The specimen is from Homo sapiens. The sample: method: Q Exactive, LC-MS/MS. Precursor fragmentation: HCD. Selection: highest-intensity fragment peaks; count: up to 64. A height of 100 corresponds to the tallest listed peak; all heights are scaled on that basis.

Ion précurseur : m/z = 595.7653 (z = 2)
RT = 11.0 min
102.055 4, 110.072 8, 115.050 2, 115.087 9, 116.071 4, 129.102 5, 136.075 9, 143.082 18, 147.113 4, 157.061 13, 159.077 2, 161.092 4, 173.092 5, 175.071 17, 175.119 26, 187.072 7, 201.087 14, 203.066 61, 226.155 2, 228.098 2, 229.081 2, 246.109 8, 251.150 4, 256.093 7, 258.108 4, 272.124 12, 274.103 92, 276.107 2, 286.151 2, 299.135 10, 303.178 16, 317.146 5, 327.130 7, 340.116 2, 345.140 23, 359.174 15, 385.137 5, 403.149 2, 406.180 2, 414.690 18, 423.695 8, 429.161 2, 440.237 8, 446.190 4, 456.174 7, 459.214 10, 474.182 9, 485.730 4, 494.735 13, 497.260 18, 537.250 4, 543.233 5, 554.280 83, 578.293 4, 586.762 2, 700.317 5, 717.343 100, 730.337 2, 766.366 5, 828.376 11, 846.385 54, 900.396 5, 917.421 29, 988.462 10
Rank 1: SDAAEYGGHQR
Est. probability: 0.99
Elemental formula: C48H71N17O19; Monoisotopic mass: 1189.5112 Da; Matched intensity: 91%; Bond coverage: 9 of 10; Taxon: Homo sapiens
Labelled peaks: y6 (717.343) | b3 (274.103) | y5 (554.280) | b2 (203.066) | y7 (846.385) | y8 (917.421) | y1 (175.119) | b4 (345.140) | y7-18^2 (414.690) | y4 (497.260) | int(AA) (143.082) | a2 (175.071) | y2 (303.178) | y6^2 (359.174) | int(AE) (201.087) | y9^2 (494.735) | int(AAE) (272.124) | y7-18 (828.376) | y9 (988.462) | y8^2 (459.214) | b5 (474.182) | immonium Y (136.075) | int(AA-28) (115.087) | immonium H (110.072) | y3 (440.237) | a3 (246.109) | y7^2 (423.695) | b5-18 (456.174) | b4-18 (327.130) | b3-18 (256.093) | int(DA) (187.072) | a4 (317.146) | int(AE-28) (173.092) | y8-17 (900.396) | y6-17 (700.317) | y5-17 (537.250) | int(DAA) (258.108) | immonium E (102.055) | a5 (446.190) | y9-18^2 (485.730) | int(DA-28) (159.077) | precursor-18^2 (586.762) | int(GG) (115.050) | y2-17 (286.151)